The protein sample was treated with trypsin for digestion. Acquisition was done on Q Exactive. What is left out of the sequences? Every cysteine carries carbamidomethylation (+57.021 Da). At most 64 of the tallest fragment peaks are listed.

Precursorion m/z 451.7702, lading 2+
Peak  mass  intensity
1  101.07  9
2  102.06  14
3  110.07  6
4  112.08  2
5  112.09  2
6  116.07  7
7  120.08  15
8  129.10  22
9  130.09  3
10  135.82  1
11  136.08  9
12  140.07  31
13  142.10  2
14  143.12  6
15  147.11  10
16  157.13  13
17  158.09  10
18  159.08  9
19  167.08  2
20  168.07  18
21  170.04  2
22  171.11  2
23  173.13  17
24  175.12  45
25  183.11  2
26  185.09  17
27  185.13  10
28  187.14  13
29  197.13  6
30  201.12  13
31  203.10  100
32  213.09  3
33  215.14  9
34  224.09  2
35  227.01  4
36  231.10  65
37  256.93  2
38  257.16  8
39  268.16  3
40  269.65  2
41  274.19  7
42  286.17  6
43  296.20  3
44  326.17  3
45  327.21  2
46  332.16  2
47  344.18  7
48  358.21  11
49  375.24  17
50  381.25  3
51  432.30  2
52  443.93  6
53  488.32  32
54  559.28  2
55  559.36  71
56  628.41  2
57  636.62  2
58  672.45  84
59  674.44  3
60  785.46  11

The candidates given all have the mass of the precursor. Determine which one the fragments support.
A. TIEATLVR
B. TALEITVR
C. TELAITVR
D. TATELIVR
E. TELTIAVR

The answer is TELAITVR, option C.

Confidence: 99%
Interpreted peaks:
| m/z | ion |
|---|---|
| 175.12 | y1 +R |
| 274.19 | y2 +V |
| 375.24 | y3 +T |
| 488.32 | y4 +I |
| 559.36 | y5 +A |
| 672.45 | y6 +L |
| 231.10 | b2 +TE |
| 344.18 | b3 +L |
| 158.09 | y1-NH3 |
| 257.16 | y2-NH3 |
| 358.21 | y3-NH3 |
| 213.09 | b2-H2O |
| 326.17 | b3-H2O |
| 203.10 | a2 |
| 157.13 | int(LA-CO) |
| 173.13 | int(TV-CO) |
| 183.11 | int(TV-H2O) |
| 185.13 | int(LA) |
| 187.14 | int(IT-CO) |
| 197.13 | int(IT-H2O) |
| 201.12 | int(TV) |
| 215.14 | int(IT) |
| 268.16 | int(AIT-H2O) |
| 286.17 | int(AIT) |
| 102.06 | immonium E |
| 112.09 | immonium R-NH3 |